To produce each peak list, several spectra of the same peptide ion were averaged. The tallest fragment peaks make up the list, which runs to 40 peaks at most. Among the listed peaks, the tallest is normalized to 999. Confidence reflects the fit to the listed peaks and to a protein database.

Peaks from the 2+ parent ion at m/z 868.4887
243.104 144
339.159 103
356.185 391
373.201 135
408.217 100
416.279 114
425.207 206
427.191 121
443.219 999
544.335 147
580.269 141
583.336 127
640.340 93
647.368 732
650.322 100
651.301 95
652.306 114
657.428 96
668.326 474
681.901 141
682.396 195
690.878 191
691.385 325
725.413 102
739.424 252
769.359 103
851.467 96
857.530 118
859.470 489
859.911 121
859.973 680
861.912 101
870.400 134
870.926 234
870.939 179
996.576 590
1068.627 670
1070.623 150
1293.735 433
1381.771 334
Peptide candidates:
1. QNISPGAPNSLLQVAVK (prob. 0.98)
Explained intensity: 63%
Residues the ladder does not order: Q1-N2, P5-A7, P8-N9, S10-L11, V14-K17
What each peak is:
243.104 b2
339.159 b3-NH3
356.185 b3
416.279 y4
425.207 b4-H2O
443.219 b4
544.335 y5
580.269 b6-NH3
647.368 y13++
650.322 b7-H2O
651.301 b7-NH3
657.428 y6
668.326 b7
690.878 y14++
857.530 y8
859.470 prec-H2O++
859.973 prec-NH3++
1068.627 y10
1293.735 y13

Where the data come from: The sample is from Zea mays. These are CID spectra.